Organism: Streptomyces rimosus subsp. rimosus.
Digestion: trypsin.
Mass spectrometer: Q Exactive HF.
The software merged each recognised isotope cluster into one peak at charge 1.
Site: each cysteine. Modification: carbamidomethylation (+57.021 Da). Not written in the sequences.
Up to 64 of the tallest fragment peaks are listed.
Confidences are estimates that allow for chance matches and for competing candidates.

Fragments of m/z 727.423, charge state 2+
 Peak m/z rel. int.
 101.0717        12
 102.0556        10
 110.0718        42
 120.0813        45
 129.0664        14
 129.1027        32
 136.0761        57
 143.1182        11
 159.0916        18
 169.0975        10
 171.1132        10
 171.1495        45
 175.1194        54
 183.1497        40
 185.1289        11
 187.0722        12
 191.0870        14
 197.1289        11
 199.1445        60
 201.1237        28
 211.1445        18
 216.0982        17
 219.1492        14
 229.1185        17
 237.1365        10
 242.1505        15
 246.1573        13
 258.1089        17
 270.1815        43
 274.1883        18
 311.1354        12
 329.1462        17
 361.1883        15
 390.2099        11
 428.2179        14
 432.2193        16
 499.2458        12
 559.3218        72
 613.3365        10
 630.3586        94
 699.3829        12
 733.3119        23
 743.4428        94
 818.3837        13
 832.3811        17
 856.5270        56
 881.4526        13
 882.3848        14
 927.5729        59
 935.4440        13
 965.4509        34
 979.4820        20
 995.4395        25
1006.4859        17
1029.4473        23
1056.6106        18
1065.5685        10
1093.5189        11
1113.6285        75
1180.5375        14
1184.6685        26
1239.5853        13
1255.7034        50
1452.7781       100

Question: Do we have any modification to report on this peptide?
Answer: No reportable modification.

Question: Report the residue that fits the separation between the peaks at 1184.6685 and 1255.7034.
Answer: Observed 71.0349, residue mass 71.0371, matched to alanine (A).

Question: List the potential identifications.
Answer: VVAAGEALLAPSVTR
Confidence in the match: almost certain, 99%

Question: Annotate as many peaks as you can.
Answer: 175.1194 -> y1 | 559.3218 -> y5 | 630.3586 -> y6 | 743.4428 -> y7 | 856.5270 -> y8 | 927.5729 -> y9 | 1056.6106 -> y10 | 1113.6285 -> y11 | 1184.6685 -> y12 | 1255.7034 -> y13 | 199.1445 -> b2 | 270.1815 -> b3 | 613.3365 -> y6-NH3 | 171.1495 -> a2 | 101.0717 -> internal AG-CO | 129.0664 -> internal AG | 143.1182 -> internal VA-CO | 169.0975 -> internal AP | 171.1132 -> internal VA | 185.1289 -> internal AL | 187.0722 -> internal GE | 201.1237 -> internal VT | 242.1505 -> internal VAA | 258.1089 -> internal AGE | 329.1462 -> internal AAGE | 102.0556 -> immonium E

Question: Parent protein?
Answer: Response regulator protein VraR (vraR1, A0ABY3Z999), residues 122 to 136.

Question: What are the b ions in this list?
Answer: b2 and b3.

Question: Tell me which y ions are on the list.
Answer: y1, y5, y6, y7, y8, y9, y10, y11, y12 and y13.